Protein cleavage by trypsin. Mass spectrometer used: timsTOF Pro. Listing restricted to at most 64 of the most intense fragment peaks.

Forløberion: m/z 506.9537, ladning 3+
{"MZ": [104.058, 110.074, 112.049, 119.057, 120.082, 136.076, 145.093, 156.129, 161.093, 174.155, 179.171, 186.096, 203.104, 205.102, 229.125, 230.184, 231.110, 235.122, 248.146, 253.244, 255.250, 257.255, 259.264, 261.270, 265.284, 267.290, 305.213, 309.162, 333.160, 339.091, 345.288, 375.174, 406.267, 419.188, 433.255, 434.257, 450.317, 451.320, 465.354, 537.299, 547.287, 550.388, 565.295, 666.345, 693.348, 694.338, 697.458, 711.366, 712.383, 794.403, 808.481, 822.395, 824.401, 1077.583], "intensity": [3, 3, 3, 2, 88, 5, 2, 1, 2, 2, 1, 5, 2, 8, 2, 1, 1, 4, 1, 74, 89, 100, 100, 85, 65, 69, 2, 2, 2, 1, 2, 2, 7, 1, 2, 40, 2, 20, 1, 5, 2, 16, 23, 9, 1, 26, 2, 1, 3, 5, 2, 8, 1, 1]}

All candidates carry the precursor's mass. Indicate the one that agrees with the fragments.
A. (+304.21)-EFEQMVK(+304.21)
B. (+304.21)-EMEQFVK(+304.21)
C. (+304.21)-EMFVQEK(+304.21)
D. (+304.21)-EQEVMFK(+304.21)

(+304.21)-EMEQFVK(+304.21) (B). Ion matches (b and y): 3 for A, 7 for B, 3 for C and 2 for D.

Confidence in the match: 99%
Peak annotations:
y1 451.320
y2 550.388
y3 697.458
b1 434.257
b2 565.295
b3 694.338
b4 822.395
y4-NH3 808.481
b2-H2O 547.287
a1 406.267
a2 537.299
a3 666.345
a4 794.403
immonium F 120.082
whole tag 305.213